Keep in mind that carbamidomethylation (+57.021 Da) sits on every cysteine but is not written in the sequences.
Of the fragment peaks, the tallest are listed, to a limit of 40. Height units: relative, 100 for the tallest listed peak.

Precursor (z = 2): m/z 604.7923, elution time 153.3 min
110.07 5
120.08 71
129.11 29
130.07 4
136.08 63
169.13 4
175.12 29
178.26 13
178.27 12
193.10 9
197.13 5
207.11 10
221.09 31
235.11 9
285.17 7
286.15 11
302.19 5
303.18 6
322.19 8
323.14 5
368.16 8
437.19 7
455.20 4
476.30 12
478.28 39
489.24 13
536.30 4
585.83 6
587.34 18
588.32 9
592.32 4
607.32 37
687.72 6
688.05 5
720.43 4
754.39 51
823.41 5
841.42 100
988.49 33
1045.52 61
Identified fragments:
- y1, 175.12
- y2, 322.19
- y4, 478.28
- y5, 607.32
- y6, 754.39
- y7, 841.42
- y8, 988.49
- y9, 1045.52
- b2, 221.09
- b3, 368.16
- b4, 455.20
- y7-H2O, 823.41
- b4-H2O, 437.19
- a2, 193.10
- internal-FS-CO, 207.11
- internal-FS, 235.11
- immonium F, 120.08
- immonium Y, 136.08
Peptide: YGFSFEGVFR
Reliability: secure
Modifications: none; Chemical formula: C59H77N13O15; Theoretical neutral mass: 1207.5662 Da; Bond coverage: 8 of 9; Protein match: Probable acetyltransferase protein (RHE_CH03633, Q2K448); Residues: 161-170; Organism: Rhizobium etli; Measured neutral mass: 1207.570 Da; Residues whose order the peaks leave open: G7-V8

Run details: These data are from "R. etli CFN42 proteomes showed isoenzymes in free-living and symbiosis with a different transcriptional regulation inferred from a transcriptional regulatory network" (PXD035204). The biological material was derived from Rhizobium etli CFN 42. Sample details: strain: CFN42; material: bacteroids from root nodules; setting: symbiosis with Phaseolus vulgaris; time: 18 days post-inoculation. The proteins were cleaved with trypsin. MS2 spectra: HCD, acquired on LTQ.